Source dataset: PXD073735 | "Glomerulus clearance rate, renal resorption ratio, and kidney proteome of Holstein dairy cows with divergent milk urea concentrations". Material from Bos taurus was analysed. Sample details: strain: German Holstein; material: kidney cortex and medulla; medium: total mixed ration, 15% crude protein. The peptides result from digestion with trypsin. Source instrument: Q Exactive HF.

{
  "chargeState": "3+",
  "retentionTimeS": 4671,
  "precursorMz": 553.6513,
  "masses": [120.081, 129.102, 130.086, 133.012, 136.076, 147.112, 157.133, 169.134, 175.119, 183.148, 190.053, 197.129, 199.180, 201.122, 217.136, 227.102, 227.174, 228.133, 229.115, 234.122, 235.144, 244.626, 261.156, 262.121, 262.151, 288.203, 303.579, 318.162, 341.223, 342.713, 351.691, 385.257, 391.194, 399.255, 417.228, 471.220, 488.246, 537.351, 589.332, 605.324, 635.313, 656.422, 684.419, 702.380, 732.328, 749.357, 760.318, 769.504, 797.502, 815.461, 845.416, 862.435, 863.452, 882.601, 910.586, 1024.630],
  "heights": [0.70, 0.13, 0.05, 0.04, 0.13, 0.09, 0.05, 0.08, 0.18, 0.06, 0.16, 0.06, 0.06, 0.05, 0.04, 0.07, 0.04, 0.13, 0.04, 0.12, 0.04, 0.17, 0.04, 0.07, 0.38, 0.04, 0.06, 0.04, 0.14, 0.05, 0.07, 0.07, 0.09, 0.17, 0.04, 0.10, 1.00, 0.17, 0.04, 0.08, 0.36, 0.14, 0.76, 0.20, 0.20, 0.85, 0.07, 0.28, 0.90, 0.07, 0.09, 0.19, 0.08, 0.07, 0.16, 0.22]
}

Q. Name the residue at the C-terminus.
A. Arginine, i.e. R.

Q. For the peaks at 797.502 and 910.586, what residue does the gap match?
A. Gap of 113.084 observed, consistent with residue mass 113.084 for leucine or isoleucine (L/I).

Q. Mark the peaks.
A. 175.12 y_1 +R | 262.15 y_2 +S | 391.19 y_3 +E | 488.25 y_4 +P | 244.63 y_4²⁺ | 635.31 y_5 +F | 318.16 y_5²⁺ | 749.36 y_6 +N | 862.44 y_7 +I | 537.35 b_5 | 684.42 b_6 +F | 342.71 b_6²⁺ | 797.50 b_7 +L | 399.26 b_7²⁺ | 910.59 b_8 +I | 1024.63 b_9 +N | 471.22 y_4-NH3 | 732.33 y_6-NH3 | 845.42 y_7-NH3 | 157.13 a_2 | 656.42 a_6 | 769.50 a_7 | 169.13 internal PV-CO | 197.13 internal PV | 199.18 internal LI-CO | 227.10 internal PE | 227.17 internal LI | 228.13 internal IN | 120.08 immonium F

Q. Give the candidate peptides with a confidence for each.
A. ALRPVFLINFPESR
Certainty: 0.99

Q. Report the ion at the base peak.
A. Ion y_4 is the peak at m/z 488.246: the last 4 residues (PESR), charge 1+.